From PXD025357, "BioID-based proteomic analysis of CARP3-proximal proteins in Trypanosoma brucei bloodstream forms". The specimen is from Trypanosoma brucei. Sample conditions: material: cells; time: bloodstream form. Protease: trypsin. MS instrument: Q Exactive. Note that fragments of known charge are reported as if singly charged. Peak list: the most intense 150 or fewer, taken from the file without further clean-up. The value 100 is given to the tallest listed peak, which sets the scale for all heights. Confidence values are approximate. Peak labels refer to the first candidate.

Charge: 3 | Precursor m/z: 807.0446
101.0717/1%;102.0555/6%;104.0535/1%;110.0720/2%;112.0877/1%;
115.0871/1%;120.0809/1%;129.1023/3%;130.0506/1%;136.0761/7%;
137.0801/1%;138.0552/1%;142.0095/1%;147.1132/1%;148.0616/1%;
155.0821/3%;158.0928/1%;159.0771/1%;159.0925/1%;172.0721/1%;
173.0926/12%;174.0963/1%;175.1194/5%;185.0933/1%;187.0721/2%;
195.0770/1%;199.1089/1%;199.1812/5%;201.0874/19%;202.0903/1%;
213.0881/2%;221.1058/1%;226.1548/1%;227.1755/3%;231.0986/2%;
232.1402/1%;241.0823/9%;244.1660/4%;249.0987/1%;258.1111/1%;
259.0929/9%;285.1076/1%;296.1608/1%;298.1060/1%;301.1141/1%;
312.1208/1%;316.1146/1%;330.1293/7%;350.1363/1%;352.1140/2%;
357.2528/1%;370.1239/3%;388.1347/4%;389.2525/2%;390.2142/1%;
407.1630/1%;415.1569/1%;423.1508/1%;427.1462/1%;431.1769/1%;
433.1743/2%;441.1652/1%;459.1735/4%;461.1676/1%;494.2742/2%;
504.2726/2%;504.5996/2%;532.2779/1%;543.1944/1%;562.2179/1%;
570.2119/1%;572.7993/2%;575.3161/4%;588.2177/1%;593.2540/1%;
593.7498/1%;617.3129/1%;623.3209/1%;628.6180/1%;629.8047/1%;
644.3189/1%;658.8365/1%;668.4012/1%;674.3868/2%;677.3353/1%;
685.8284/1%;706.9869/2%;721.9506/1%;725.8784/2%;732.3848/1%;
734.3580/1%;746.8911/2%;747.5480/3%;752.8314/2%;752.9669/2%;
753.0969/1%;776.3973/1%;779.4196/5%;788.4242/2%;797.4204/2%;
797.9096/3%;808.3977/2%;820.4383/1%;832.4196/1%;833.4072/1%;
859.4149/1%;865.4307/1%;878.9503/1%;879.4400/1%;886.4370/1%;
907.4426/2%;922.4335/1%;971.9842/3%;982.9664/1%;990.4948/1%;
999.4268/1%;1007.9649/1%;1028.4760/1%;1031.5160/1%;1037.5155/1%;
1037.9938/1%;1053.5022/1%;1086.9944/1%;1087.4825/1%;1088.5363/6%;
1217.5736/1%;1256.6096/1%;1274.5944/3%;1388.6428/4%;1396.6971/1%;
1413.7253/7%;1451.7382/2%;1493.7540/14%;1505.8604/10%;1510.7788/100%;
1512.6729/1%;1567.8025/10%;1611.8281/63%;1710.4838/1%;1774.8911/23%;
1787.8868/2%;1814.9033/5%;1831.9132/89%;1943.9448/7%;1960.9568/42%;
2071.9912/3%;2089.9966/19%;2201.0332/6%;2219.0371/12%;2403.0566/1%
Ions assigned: 175.1194 is y1 +R | 232.1402 is y2 +G | 494.2742 is y4 +VY | 623.3209 is y5 +E | 779.4196 is y6 +R | 390.2142 is y6 2+ | 504.2726 is y8 2+ +LD | 572.7993 is y9 2+ +H | 658.8365 is y11 2+ +TA | 1413.7253 is y12 +P | 1510.7788 is y13 +P | 1611.8281 is y14 +T | 1774.8911 is y15 +Y | 1831.9132 is y16 +G | 1960.9568 is y17 +E | 2089.9966 is y18 +E | 2219.0371 is y19 +E | 201.0874 is b2 +AE | 330.1293 is b3 +E | 459.1735 is b4 +E | 588.2177 is b5 +E | 158.0928 is y1-NH3 | 990.4948 is y8-NH3 | 1396.6971 is y12-NH3 | 1493.7540 is y13-NH3 | 746.8911 is y13-H2O 2+ | 797.9096 is y14-NH3 2+ | 878.9503 is y15-H2O 2+ | 879.4400 is y15-NH3 2+ | 1943.9448 is y17-NH3 | 971.9842 is y17-H2O 2+ | 2071.9912 is y18-H2O | 2201.0332 is y19-H2O | 312.1208 is b3-H2O | 441.1652 is b4-H2O | 173.0926 is a2 | 431.1769 is a4 | 159.0771 is EG-CO internal | 187.0721 is EG internal | 199.1089 is TP internal | 231.0986 is EE-CO internal | 241.0823 is EE-H2O internal | 259.0929 is EE internal | 296.1608 is TPP internal | 298.1060 is EEG-H2O internal | 316.1146 is EEG internal | 350.1363 is EGY internal | 370.1239 is EEE-H2O internal | 388.1347 is EEE internal | 102.0555 is E immonium | 110.0720 is H immonium | 112.0877 is R-NH3 immonium | 136.0761 is Y immonium | 137.0801 is Y immonium 13C | 174.0963 is a2 13C | 202.0903 is b2 13C
Candidate peptides: {"AEEEEGYTPPTAHLDREVYGR": "99%"}
Modifications: none | Chemical formula: C104H155N29O38 | Bonds covered: 16 of 20